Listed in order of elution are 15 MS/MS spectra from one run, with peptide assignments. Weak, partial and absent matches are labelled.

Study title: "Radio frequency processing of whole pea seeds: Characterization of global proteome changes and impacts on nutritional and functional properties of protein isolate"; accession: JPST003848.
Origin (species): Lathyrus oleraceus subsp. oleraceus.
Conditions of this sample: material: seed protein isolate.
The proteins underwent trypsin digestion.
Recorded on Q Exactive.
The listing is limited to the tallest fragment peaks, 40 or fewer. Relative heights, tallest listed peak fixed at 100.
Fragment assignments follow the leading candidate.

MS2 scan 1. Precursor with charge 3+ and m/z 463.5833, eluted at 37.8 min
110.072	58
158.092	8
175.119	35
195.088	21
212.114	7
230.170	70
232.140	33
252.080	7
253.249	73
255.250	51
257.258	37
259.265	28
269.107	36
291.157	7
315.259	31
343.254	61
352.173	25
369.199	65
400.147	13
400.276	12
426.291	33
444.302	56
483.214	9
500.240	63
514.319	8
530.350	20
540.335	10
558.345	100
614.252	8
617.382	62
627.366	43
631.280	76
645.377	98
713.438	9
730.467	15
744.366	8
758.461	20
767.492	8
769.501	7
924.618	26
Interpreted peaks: {"175.119": "y1", "232.140": "y2", "369.199": "y3", "500.240": "y4", "631.280": "y5", "744.366": "y6", "343.254": "b1", "444.302": "b2", "558.345": "b3", "645.377": "b4", "758.461": "b5", "158.092": "y1-NH3", "352.173": "y3-NH3", "483.214": "y4-NH3", "614.252": "y5-NH3", "426.291": "b2-H2O", "540.335": "b3-H2O", "627.366": "b4-H2O", "315.259": "a1", "530.350": "a3", "617.382": "a4", "730.467": "a5", "195.088": "internal-HG", "269.107": "internal-MH", "400.147": "internal-MMH", "110.072": "imm H", "230.170": "intact tag"}
Sequence: [TMT6plex]-ITNSLMMHGR
Match probability: 0.50
Alternatives: [TMT6plex]-LTNSLMMHGR, 0.50
Mass alone cannot separate the I and L versions.

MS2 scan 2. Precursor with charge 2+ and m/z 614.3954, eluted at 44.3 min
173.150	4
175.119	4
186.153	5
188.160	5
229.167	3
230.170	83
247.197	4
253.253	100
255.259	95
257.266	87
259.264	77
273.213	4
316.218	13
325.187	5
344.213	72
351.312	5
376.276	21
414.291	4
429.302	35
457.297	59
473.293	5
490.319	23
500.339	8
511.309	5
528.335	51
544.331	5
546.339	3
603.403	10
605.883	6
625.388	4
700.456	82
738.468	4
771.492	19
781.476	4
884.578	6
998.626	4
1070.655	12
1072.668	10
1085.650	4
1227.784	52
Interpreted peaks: {"376.276": "y1", "490.319": "y2", "603.403": "y3", "700.456": "y4", "771.492": "y5", "884.578": "y6", "344.213": "b1", "457.297": "b2", "528.335": "b3", "625.388": "b4", "738.468": "b5", "473.293": "y2-NH3", "511.309": "b3-NH3", "316.218": "a1", "429.302": "a2", "500.339": "a3", "605.883": "p-NH3++", "1227.784": "p", "325.187": "internal-PLN", "230.170": "intact tag"}
Sequence: [TMT6plex]-NLAPLNK[TMT6plex]
Match probability: 0.99

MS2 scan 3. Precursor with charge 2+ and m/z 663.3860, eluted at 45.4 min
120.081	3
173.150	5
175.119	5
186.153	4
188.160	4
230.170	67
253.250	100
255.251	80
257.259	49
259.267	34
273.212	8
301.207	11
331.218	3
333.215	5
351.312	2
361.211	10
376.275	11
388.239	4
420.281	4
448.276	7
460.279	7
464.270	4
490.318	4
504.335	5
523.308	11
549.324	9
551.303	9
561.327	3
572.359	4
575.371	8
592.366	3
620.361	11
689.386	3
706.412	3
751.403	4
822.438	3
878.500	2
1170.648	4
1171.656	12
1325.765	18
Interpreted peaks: {"376.275": "y1", "504.335": "y2", "575.371": "y3", "706.412": "y4", "878.500": "y6", "301.207": "b1", "448.276": "b2", "549.324": "b3", "620.361": "b4", "751.403": "b5", "822.438": "b6", "689.386": "y4-NH3", "273.212": "a1", "420.281": "a2", "592.366": "a4", "1325.765": "p", "120.081": "imm F", "230.170": "intact tag"}
Sequence: [TMT6plex]-AFTAMAQK[TMT6plex]
Match probability: 0.99

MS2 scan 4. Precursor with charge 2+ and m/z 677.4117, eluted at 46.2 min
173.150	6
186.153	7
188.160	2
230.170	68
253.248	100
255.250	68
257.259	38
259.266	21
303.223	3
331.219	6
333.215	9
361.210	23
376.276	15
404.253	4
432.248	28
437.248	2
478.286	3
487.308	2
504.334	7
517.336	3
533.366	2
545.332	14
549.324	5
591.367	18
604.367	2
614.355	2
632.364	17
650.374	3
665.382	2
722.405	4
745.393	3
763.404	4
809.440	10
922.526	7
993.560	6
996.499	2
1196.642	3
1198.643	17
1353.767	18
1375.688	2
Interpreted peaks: {"376.276": "y1", "504.334": "y2", "591.367": "y3", "331.219": "b1", "478.286": "b2", "549.324": "b3", "650.374": "b4", "487.308": "y2-NH3", "632.364": "b4-H2O", "303.223": "a1", "230.170": "intact tag"}
Sequence: [TMT6plex]-TFATLSQK[TMT6plex]
Match probability: 0.90
Likely also present: [TMT6plex]-MALSMSQK[TMT6plex] (2+), giving b2 432.248, b3 545.332, y4 722.405, b5 763.404, y5 809.440, y6 922.526, y7 993.560

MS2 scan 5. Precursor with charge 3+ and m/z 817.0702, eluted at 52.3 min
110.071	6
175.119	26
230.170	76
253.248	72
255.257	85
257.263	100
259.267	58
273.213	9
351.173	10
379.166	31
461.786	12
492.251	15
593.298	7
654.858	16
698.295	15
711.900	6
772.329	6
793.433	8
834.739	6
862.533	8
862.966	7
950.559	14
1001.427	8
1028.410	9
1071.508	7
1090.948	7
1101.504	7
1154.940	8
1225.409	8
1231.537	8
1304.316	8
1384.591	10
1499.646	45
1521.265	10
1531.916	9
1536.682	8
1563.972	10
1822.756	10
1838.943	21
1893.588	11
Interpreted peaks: {"175.119": "y1", "698.295": "y6", "1028.410": "y10", "1499.646": "y15", "379.166": "b1", "492.251": "b2", "593.298": "b3", "950.559": "b4", "654.858": "b8++", "1838.943": "b14", "1384.591": "y14-H2O", "351.173": "a1", "230.170": "intact tag"}
Sequence: [+229.1629]-C[+45.9877]ITK[+229.1629]PSSSLSGGESSC[+45.9877]ISR
Match probability: 0.90

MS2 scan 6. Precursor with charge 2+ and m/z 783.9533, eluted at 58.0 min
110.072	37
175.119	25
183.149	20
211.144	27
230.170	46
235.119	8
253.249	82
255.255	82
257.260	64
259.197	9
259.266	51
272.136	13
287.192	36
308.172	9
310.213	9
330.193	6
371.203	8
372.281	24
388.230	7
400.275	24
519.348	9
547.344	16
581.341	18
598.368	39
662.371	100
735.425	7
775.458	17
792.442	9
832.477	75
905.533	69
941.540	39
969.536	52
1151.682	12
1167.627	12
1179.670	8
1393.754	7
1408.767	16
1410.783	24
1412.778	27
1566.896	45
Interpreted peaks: {"175.119": "y1", "388.230": "y3", "598.368": "y5", "735.425": "y6", "792.442": "y7", "905.533": "y8", "1167.627": "y10", "287.192": "b1", "400.275": "b2", "547.344": "b3", "662.371": "b4", "775.458": "b5", "832.477": "b6", "969.536": "b7", "1179.670": "b9", "272.136": "y2-NH3", "371.203": "y3-NH3", "581.341": "y5-NH3", "259.197": "a1", "372.281": "a2", "519.348": "a3", "941.540": "a7", "1151.682": "a9", "1566.896": "p", "183.149": "internal-PL-CO", "211.144": "internal-PL", "235.119": "internal-HP", "308.172": "internal-LGH", "310.213": "internal-PLV", "110.072": "imm H", "230.170": "intact tag"}
Sequence: [TMT6plex]-GLFDLGHPLVNR
Match probability: 0.99

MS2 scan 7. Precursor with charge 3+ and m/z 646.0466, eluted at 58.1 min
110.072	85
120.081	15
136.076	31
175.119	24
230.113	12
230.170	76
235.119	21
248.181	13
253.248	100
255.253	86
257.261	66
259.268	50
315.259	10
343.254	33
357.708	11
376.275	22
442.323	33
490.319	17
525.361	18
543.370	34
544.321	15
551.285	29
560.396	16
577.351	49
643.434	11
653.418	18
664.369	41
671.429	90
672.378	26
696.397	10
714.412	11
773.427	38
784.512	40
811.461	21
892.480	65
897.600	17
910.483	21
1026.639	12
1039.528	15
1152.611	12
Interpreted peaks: {"175.119": "y1", "544.321": "y5", "672.378": "y6", "773.427": "y7", "910.483": "y8", "1039.528": "y9", "1152.611": "y10", "343.254": "b1", "442.323": "b2", "543.370": "b3", "671.429": "b4", "784.512": "b5", "897.600": "b6", "1026.639": "b7", "892.480": "y8-H2O", "525.361": "b3-H2O", "653.418": "b4-H2O", "315.259": "a1", "643.434": "a4", "230.113": "internal-TQ", "110.072": "imm H", "230.170": "intact tag"}
Sequence: [TMT6plex]-LVTQILEHTQAQVAR
Match probability: 0.99

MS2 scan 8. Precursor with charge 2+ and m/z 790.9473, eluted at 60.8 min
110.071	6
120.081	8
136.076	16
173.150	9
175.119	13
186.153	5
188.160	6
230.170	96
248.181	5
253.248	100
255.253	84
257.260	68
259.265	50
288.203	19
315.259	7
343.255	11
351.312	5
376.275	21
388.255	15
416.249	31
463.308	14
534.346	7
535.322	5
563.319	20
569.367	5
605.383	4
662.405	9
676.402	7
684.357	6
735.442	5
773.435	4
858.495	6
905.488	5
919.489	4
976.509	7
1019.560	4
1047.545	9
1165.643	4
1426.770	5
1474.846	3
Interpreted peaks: {"376.275": "y1", "463.308": "y2", "534.346": "y3", "605.383": "y4", "662.405": "y5", "905.488": "y7", "1165.643": "y9", "416.249": "b1", "563.319": "b2", "676.402": "b3", "919.489": "b5", "976.509": "b6", "1047.545": "b7", "773.435": "y6-NH3", "388.255": "a1", "535.322": "a2", "120.081": "imm F", "230.170": "intact tag"}
Sequence: [TMT6plex]-WFLDQGAASK[TMT6plex]
Match probability: 0.99

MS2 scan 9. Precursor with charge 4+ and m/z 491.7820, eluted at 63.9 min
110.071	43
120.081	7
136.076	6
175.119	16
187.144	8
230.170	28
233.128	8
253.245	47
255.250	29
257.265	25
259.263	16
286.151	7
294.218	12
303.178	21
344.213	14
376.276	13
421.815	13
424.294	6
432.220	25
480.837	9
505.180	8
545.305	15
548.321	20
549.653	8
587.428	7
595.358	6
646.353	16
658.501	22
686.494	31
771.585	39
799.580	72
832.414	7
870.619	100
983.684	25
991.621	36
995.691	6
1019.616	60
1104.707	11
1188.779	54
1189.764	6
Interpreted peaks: {"175.119": "y1", "303.178": "y2", "432.220": "y3", "545.305": "y4", "646.353": "y5", "832.414": "y7", "587.428": "b1", "294.218": "b1++", "686.494": "b2", "799.580": "b3", "870.619": "b4", "1019.616": "b5", "286.151": "y2-NH3", "658.501": "a2", "771.585": "a3", "991.621": "a5", "230.170": "intact tag"}
Sequence: [+229.1629]-K[+229.1629]VIAC[+45.9877]IGETLEQR
Match probability: 0.90

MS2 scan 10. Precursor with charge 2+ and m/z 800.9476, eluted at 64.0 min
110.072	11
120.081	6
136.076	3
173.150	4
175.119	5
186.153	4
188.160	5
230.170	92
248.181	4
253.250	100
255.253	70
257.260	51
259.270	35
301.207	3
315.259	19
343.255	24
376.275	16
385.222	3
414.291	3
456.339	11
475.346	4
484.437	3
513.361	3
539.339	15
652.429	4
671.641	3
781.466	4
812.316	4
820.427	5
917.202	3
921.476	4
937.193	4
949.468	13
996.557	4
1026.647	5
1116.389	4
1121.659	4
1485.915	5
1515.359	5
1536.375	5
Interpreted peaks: {"376.275": "y1", "539.339": "y2", "652.429": "y3", "781.466": "y4", "996.557": "y6", "343.255": "b1", "456.339": "b2", "820.427": "b5", "949.468": "b6", "315.259": "a1", "921.476": "a6", "136.076": "imm Y", "230.170": "intact tag"}
Sequence: [+229.1629]-ILC[+45.9877]SQEIYK[+229.1629]
Match probability: 0.90

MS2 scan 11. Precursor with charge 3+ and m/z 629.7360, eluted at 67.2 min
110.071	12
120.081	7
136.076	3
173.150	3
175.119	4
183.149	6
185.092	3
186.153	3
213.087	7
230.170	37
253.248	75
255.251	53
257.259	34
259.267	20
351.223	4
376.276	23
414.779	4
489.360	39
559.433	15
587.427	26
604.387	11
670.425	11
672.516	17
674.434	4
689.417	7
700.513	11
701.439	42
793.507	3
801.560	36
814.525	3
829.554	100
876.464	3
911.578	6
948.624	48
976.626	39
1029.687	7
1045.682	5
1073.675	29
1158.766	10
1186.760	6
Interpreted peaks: {"376.276": "y1", "489.360": "y2", "604.387": "y3", "701.439": "y4", "351.223": "y4++", "814.525": "y5", "911.578": "y6", "587.427": "b1", "700.513": "b2", "829.554": "b3", "976.626": "b4", "1073.675": "b5", "1186.760": "b6", "559.433": "a1", "672.516": "a2", "801.560": "a3", "948.624": "a4", "1045.682": "a5", "1158.766": "a6", "185.092": "internal-PD-CO", "213.087": "internal-PD", "120.081": "imm F", "230.170": "intact tag"}
Sequence: [TMT6plex]-K[TMT6plex]IEFPLPDIK[TMT6plex]
Match probability: 0.99

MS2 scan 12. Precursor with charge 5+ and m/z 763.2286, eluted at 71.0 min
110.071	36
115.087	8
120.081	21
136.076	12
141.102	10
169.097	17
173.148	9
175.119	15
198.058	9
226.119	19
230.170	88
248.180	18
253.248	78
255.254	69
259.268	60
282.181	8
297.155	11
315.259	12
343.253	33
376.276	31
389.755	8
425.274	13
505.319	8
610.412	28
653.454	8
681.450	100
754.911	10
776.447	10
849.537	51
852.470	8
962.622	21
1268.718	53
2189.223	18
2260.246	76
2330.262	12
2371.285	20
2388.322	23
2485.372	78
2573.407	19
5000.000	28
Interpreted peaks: {"376.276": "y1", "505.319": "y2", "776.447": "y4", "1268.718": "y8", "2189.223": "y17", "2260.246": "y18", "2388.322": "y19", "2485.372": "y20", "343.253": "b1", "610.412": "b4", "681.450": "b5", "849.537": "b7", "962.622": "b8", "2371.285": "y19-NH3", "315.259": "a1", "653.454": "a5", "141.102": "internal-AP-CO", "169.097": "internal-AP", "226.119": "internal-PQ", "282.181": "internal-PAL", "297.155": "internal-PQA", "110.071": "imm H", "230.170": "intact tag"}
Sequence: [TMT6plex]-LPLGAPALM[Oxidation]MSPQAVSPGLVRPDLLHERDEK[TMT6plex]
Match probability: 0.45
Alternatives: [TMT6plex]-LPLGAPALMM[Oxidation]SPQAVSPGLVRPDLLHERDEK[TMT6plex], 0.40
Localization is not certain.

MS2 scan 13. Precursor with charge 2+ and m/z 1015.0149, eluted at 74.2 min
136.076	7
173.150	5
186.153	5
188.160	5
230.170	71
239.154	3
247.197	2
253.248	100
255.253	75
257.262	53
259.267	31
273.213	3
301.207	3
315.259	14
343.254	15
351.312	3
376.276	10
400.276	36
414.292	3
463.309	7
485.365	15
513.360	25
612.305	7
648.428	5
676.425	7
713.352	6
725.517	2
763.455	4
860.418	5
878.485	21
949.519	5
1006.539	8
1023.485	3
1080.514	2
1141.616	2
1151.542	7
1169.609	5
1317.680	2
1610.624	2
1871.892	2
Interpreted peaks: {"376.276": "y1", "463.309": "y2", "612.305": "y3", "713.352": "y4", "860.418": "y5", "1023.485": "y6", "1080.514": "y7", "1151.542": "y8", "343.254": "b1", "400.276": "b2", "513.360": "b3", "676.425": "b4", "763.455": "b5", "878.485": "b6", "949.519": "b7", "1006.539": "b8", "1169.609": "b9", "315.259": "a1", "485.365": "a3", "648.428": "a4", "1141.616": "a9", "136.076": "imm Y", "230.170": "intact tag"}
Sequence: [+229.1629]-LGIYSDAGYFTC[+45.9877]SK[+229.1629]
Match probability: 0.90

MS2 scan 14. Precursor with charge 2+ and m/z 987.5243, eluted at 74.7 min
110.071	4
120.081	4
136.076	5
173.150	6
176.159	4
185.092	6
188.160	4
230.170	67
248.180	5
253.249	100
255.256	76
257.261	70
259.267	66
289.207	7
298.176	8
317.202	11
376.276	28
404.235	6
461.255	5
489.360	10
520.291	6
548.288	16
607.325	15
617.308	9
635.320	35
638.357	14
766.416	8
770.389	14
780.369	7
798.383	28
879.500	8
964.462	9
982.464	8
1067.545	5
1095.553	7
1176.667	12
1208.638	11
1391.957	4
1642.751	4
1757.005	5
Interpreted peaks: {"376.276": "y1", "489.360": "y2", "638.357": "y3", "766.416": "y4", "879.500": "y5", "1176.667": "y8", "317.202": "b1", "404.235": "b2", "461.255": "b3", "548.288": "b4", "635.320": "b5", "798.383": "b6", "982.464": "b8", "1095.553": "b9", "1208.638": "b10", "617.308": "b5-H2O", "780.369": "b6-H2O", "964.462": "b8-H2O", "289.207": "a1", "520.291": "a4", "607.325": "a5", "770.389": "a6", "298.176": "internal-PSL", "136.076": "imm Y", "230.170": "intact tag"}
Sequence: [+229.1629]-SSGSSYPSLLQC[+45.9877]LK[+229.1629]
Match probability: 0.90

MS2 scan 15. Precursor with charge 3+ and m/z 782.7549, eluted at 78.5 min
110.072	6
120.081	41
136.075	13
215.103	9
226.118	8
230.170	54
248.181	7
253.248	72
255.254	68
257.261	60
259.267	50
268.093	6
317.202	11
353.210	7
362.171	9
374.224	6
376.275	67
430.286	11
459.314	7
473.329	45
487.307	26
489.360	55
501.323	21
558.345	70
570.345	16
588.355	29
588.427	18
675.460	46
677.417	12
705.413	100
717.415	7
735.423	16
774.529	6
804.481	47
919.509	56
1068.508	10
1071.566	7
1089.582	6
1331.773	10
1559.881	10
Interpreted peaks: {"376.275": "y1", "489.360": "y2", "588.427": "y3", "675.460": "y4", "774.529": "y5", "317.202": "b1", "374.224": "b2", "487.307": "b3", "558.345": "b4", "705.413": "b5", "804.481": "b6", "919.509": "b7", "1068.508": "b8", "459.314": "a3", "677.417": "a5", "215.103": "internal-VD", "362.171": "internal-FVD", "120.081": "imm F", "230.170": "intact tag"}
Sequence: [+229.1629]-SGLAFVDC[+45.9877]TASSGTVSVLK[+229.1629]
Match probability: 0.90